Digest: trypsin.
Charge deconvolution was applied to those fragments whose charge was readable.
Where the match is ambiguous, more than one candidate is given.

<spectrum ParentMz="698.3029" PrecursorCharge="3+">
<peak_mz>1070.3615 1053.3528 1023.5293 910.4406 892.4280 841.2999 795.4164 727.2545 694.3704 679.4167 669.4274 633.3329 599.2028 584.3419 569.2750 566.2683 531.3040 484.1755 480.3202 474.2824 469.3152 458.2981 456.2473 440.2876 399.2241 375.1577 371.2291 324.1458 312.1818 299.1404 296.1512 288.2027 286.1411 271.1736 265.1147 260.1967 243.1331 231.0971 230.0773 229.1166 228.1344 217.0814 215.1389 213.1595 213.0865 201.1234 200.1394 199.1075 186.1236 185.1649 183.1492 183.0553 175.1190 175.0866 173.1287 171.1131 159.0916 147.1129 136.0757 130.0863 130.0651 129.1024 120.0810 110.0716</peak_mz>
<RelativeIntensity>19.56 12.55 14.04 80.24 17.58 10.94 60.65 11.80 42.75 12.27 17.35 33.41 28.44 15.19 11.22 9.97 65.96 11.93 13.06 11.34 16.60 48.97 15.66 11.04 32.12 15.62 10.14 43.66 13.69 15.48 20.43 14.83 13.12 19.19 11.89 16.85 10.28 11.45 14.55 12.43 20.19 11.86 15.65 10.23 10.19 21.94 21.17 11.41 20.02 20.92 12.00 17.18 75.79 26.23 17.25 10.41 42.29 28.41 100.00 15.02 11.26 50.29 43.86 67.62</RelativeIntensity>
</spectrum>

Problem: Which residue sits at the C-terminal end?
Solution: Arginine, R.

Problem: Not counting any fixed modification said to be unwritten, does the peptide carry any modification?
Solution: Yes, specifically carbamidomethylation on C3.

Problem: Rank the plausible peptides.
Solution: HWC[Carbamidomethyl]DQNDNLDTYGWLR
Confidence: high

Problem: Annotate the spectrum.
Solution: {"y1": 175.1190, "y2": 288.2027, "y3": 474.2824, "y4": 531.3040, "y5": 694.3704, "y6": 795.4164, "y7": 910.4406, "y8": 1023.5293, "b2": 324.1458, "b3": 484.1755, "b4": 599.2028, "b5": 727.2545, "b6": 841.2999, "y2-NH3": 271.1736, "y7-H2O": 892.4280, "b8-NH3": 1053.3528, "a2": 296.1512, "internal NL-CO": 200.1394, "internal LD-CO": 201.1234, "internal DT": 217.0814, "internal NL": 228.1344, "internal LD": 229.1166, "internal ND": 230.0773, "imm H": 110.0716, "imm Y": 136.0757, "imm W": 159.0916}

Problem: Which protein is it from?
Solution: Mannosyl-oligosaccharide glucosidase (LOC118278608, A0A9R0E5N3, Spodoptera frugiperda), residues 125 to 140.